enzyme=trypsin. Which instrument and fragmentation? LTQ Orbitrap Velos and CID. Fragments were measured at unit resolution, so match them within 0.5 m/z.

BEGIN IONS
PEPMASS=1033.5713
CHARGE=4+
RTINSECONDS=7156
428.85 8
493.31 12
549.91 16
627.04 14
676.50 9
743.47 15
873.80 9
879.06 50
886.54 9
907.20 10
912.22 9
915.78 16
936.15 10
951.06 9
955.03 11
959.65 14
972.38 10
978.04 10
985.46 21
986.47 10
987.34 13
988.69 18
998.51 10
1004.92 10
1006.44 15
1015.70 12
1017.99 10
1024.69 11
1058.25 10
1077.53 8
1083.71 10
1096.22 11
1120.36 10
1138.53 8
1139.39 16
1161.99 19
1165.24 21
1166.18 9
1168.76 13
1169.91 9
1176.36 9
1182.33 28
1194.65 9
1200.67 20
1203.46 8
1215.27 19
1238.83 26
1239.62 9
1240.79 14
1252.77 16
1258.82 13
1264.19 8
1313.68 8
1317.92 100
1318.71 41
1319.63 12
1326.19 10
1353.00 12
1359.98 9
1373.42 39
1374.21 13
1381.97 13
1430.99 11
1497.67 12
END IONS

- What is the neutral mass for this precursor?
  The calculation (m/z − 1.00728) × 4 returns 4130.256 Da.

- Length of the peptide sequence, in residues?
  30 amino acid residues.

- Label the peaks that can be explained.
  959.65: y6, 912.22: y11 2+, 1240.79: y16 2+, 1317.92: y18 2+ +PG, 879.06: y18 3+, 1381.97: y19 2+ +Q, 743.47: b5, 985.46: b7 +IE, 1096.22: b25 3+, 1215.27: b28 3+ +EEV, 1200.67: y8-NH3, 1252.77: b10-H2O or b29 3+, 986.47: b7 iso1

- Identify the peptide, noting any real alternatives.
  (tmt)-LNATNIELATVQPGQNFHMFTK(tmt)EELEEVIK(tmt) [99%]

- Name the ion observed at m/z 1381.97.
  It is y19 2+ at m/z 1381.97: the last 19 residues (QPGQNFHMFTKEELEEVIK), charge 2+.

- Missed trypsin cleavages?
  Count: 1. Location: after K22.

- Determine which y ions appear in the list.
  y6, y11, y16, y18 and y19.

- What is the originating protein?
  Proteasome subunit alpha type-5 (Psma5, Q9Z2U1), residues 210 to 239.